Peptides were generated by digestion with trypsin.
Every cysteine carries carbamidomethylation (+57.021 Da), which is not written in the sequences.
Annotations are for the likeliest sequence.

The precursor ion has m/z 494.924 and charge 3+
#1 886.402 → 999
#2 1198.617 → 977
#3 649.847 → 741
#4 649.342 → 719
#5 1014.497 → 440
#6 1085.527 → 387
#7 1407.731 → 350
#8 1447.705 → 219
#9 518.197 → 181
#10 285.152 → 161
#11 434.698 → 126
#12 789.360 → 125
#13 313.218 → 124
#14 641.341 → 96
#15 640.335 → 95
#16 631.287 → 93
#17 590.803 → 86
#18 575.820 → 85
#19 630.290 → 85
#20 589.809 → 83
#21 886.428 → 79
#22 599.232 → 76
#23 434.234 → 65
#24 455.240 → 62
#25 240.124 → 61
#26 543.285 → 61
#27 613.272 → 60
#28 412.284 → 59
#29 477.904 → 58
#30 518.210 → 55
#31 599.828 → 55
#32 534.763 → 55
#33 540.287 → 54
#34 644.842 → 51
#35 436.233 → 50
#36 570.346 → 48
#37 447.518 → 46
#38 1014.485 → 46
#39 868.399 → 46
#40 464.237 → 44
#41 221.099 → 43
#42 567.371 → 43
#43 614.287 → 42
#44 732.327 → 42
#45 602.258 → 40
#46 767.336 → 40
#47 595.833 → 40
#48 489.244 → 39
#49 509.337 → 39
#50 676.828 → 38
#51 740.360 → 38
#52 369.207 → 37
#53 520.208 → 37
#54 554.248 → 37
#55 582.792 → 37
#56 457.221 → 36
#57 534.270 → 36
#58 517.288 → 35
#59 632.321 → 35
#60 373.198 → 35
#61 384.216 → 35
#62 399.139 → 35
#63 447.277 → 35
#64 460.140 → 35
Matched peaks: y4 at 518.197; y5 +L at 631.287; y6 +T at 732.327; y7 +G at 789.360; y8 +P at 886.402; y9 +K at 1014.497; y10 +A at 1085.527; y11 +L at 1198.617; y12++ +V at 649.342; b3 +GQV at 285.152; y3-H2O at 399.139; y5-H2O at 613.272; y8-H2O at 868.399; y8-H2O++ at 434.698; y10-H2O++ at 534.270; y10-NH3++ at 534.763; y11-H2O++ at 590.803; y12-H2O++ at 640.335; y13-H2O at 1407.731; p-NH3+++ at 489.244; internal-LAK at 313.218; internal-PGTL at 369.207; internal-PGTLTC at 630.290; y12++ isotope at 649.847
Candidates:
- GQVLAKPGTLTCHT (prob. 99%)
Monoisotopic mass: 1481.7660 Da | Matched intensity: 74% | Cleavages seen: 9 of 13 | Peptide ends: one end was not made by the enzyme